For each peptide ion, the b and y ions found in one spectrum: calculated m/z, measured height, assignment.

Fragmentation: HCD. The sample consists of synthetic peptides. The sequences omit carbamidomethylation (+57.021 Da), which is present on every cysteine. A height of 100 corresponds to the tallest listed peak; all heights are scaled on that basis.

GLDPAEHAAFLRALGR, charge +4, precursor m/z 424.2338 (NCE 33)
-----
  171.113, 20 [b2]
  175.119, 4 [y1]
  232.140, 1 [y2]
  278.177, 1 [y7^3]
  286.140, 5 [b3]
  286.685, 1 [y5^2]
  343.227, 1 [y6^2]
  345.224, 1 [y3]
  371.221, 15 [y10^3]
  414.235, 4 [y11^3]
  416.262, 4 [y4]
  416.761, 4 [y7^2]
  437.914, 17 [y12^3]
  452.280, 14 [y8^2]
  470.265, 100 [y13^3]
  487.798, 38 [y9^2]
  508.607, 17 [y14^3]
  556.328, 55 [y10^2]
  620.849, 48 [y11^2]
  656.368, 49 [y12^2]
  704.894, 1 [y13^2]
  903.552, 1 [y8]
-----

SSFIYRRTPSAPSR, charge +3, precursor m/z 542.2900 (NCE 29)
-----
  175.071, 39 [b2]
  175.119, 81 [y1]
  180.106, 3 [y3^2]
  307.666, 31 [y6^2]
  322.140, 34 [b3]
  358.190, 6 [y7^2]
  359.204, 26 [y3]
  430.241, 14 [y4]
  435.224, 13 [b4]
  436.241, 24 [y8^2]
  455.748, 58 [b7^2]
  506.272, 65 [b8^2]
  514.291, 6 [y9^2]
  517.273, 21 [y5]
  595.823, 8 [y10^2]
  598.315, 16 [b10^2]
  614.326, 100 [y6]
  633.833, 50 [b11^2]
  715.373, 22 [y7]
  725.875, 82 [b13^2]
-----

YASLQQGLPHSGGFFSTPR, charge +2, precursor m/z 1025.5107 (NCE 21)
-----
  272.172, 10 [y2]
  322.140, 3 [b3]
  373.219, 5 [y3]
  460.251, 7 [y4]
  563.282, 7 [b5]
  607.320, 4 [y5]
  691.341, 6 [b6]
  744.373, 3 [y14^2]
  748.362, 4 [b7]
  808.402, 8 [y15^2]
  811.410, 2 [y7]
  861.446, 41 [b8]
  864.944, 6 [y16^2]
  868.431, 12 [y8]
  908.460, 17 [y17^2]
  955.463, 15 [y9]
  958.499, 2 [b9]
  1092.522, 4 [y10]
  1095.558, 10 [b10]
  1182.590, 8 [b11]
  1189.575, 100 [y11]
  1302.659, 4 [y12]
  1359.680, 15 [y13]
  1443.702, 4 [b14]
  1487.739, 10 [y14]
  1615.798, 3 [y15]
  1677.802, 3 [b16]
  1778.850, 4 [b17]
-----

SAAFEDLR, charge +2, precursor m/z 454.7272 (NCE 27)
-----
  159.076, 64 [b2]
  175.119, 4 [y1]
  230.114, 25 [b3]
  288.203, 39 [y2]
  340.174, 11 [y5^2]
  375.693, 5 [y6^2]
  377.182, 2 [b4]
  403.230, 13 [y3]
  411.211, 1 [y7^2]
  506.225, 1 [b5]
  532.273, 51 [y4]
  621.251, 1 [b6]
  679.341, 70 [y5]
  750.378, 100 [y6]
  821.415, 4 [y7]
-----

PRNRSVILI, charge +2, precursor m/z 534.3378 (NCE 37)
-----
  132.102, 75 [y1]
  245.186, 69 [y2]
  254.161, 13 [b2]
  262.656, 29 [b4^2]
  306.172, 57 [b5^2]
  355.706, 70 [b6^2]
  412.248, 100 [b7^2]
  468.791, 57 [b8^2]
  485.811, 17 [y8^2]
  710.406, 18 [b6]
  814.515, 54 [y7]
  823.490, 13 [b7]
-----

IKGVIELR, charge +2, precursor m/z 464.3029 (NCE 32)
-----
  175.119, 4 [y1]
  242.186, 5 [b2]
  288.203, 13 [y2]
  299.208, 1 [b3]
  398.276, 1 [b4]
  407.761, 26 [y7^2]
  417.246, 3 [y3]
  511.360, 1 [b5]
  530.330, 12 [y4]
  629.398, 6 [y5]
  640.403, 1 [b6]
  686.420, 100 [y6]
  814.515, 9 [y7]
-----

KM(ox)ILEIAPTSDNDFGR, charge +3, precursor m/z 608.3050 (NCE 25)
-----
  232.140, 1 [y2]
  372.720, 3 [b6^2]
  379.209, 4 [y3]
  408.238, 8 [b7^2]
  494.236, 1 [y4]
  502.306, 1 [b4]
  504.723, 100 [y9^2]
  507.289, 1 [b9^2]
  540.241, 12 [y10^2]
  631.348, 18 [b5]
  723.306, 6 [y6]
  744.432, 33 [b6]
  810.338, 15 [y7]
  815.470, 57 [b7]
  911.385, 11 [y8]
  1008.438, 40 [y9]
  1079.475, 1 [y10]
-----

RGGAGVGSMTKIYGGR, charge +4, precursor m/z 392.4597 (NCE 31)
-----
  175.119, 28 [y1]
  232.140, 3 [y2]
  271.151, 4 [b3]
  289.162, 13 [y3]
  342.188, 10 [b4]
  347.206, 7 [y6^2]
  397.730, 11 [y7^2]
  399.210, 100 [b5]
  452.225, 36 [y4]
  463.250, 9 [y8^2]
  498.278, 10 [b6]
  506.766, 6 [y9^2]
  535.277, 23 [y10^2]
  555.300, 6 [b7]
  565.309, 36 [y5]
  642.332, 1 [b8]
  693.404, 13 [y6]
  794.452, 12 [y7]
-----

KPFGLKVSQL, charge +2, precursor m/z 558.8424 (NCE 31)
-----
  132.102, 19 [y1]
  226.155, 42 [b2]
  260.160, 17 [y2]
  347.193, 9 [y3]
  373.223, 17 [b3]
  385.750, 4 [b7^2]
  430.245, 5 [b4]
  446.269, 15 [y8^2]
  493.295, 24 [b9^2]
  494.795, 62 [y9^2]
  543.329, 61 [b5]
  574.356, 21 [y5]
  671.424, 21 [b6]
  687.440, 8 [y6]
  744.461, 48 [y7]
  770.492, 25 [b7]
  891.530, 60 [y8]
  988.583, 100 [y9]
-----

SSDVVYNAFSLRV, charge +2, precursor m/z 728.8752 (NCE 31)
-----
  118.086, 1 [y1]
  175.071, 5 [b2]
  274.187, 7 [y2]
  290.098, 59 [b3]
  387.271, 3 [y3]
  389.167, 46 [b4]
  474.303, 14 [y4]
  485.261, 1 [y8^2]
  488.235, 11 [b5]
  621.372, 19 [y5]
  651.298, 2 [b6]
  692.409, 17 [y6]
  806.452, 39 [y7]
  836.378, 2 [b8]
  969.515, 100 [y8]
  1068.584, 55 [y9]
  1167.652, 5 [y10]
  1282.679, 4 [y11]
-----

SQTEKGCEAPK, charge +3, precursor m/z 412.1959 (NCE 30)
-----
  147.113, 29 [y1]
  216.098, 46 [b2]
  244.166, 74 [y2]
  315.203, 15 [y3]
  395.200, 49 [y7^2]
  459.721, 15 [y8^2]
  510.245, 100 [y9^2]
  604.276, 5 [y5]
  661.297, 71 [y6]
  789.392, 46 [y7]
-----

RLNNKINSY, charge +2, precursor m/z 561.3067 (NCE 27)
-----
  182.081, 20 [y1]
  269.113, 53 [y2]
  270.192, 7 [b2]
  313.690, 4 [b5^2]
  370.232, 22 [b6^2]
  383.156, 50 [y3]
  384.235, 12 [b3]
  427.254, 81 [b7^2]
  470.770, 93 [b8^2]
  496.240, 13 [y4]
  498.278, 29 [b4]
  624.335, 6 [y5]
  626.373, 58 [b5]
  738.378, 2 [y6]
  739.457, 100 [b6]
  852.421, 2 [y7]
  853.500, 18 [b7]
  940.532, 2 [b8]
  965.505, 2 [y8]
-----

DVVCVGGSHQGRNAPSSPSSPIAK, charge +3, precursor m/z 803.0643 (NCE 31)
-----
  147.113, 7 [y1]
  215.103, 53 [b2]
  218.150, 14 [y2]
  314.171, 25 [b3]
  350.205, 1 [y7^2]
  428.287, 17 [y4]
  474.202, 19 [b4]
  485.764, 3 [y10^2]
  515.319, 3 [y5]
  573.270, 3 [b5]
  626.796, 1 [b12^2]
  656.354, 1 [y13^2]
  683.818, 5 [b13^2]
  684.865, 11 [y14^2]
  687.313, 2 [b7]
  719.336, 14 [b14^2]
  748.894, 9 [y15^2]
  767.863, 1 [b15^2]
  786.436, 4 [y8]
  811.379, 2 [b16^2]
  817.424, 9 [y16^2]
  854.895, 3 [b17^2]
  860.940, 5 [y17^2]
  873.468, 2 [y9]
  889.451, 18 [y18^2]
  911.404, 2 [b9]
  917.961, 100 [y19^2]
  946.937, 2 [b19^2]
  967.496, 43 [y20^2]
  970.520, 17 [y10]
  990.453, 5 [b20^2]
  1038.979, 6 [b21^2]
  1041.557, 3 [y11]
  1047.511, 53 [y21^2]
  1095.521, 4 [b22^2]
  1097.045, 18 [y22^2]
  1131.040, 3 [b23^2]
  1155.600, 1 [y12]
  1437.665, 2 [b14]
-----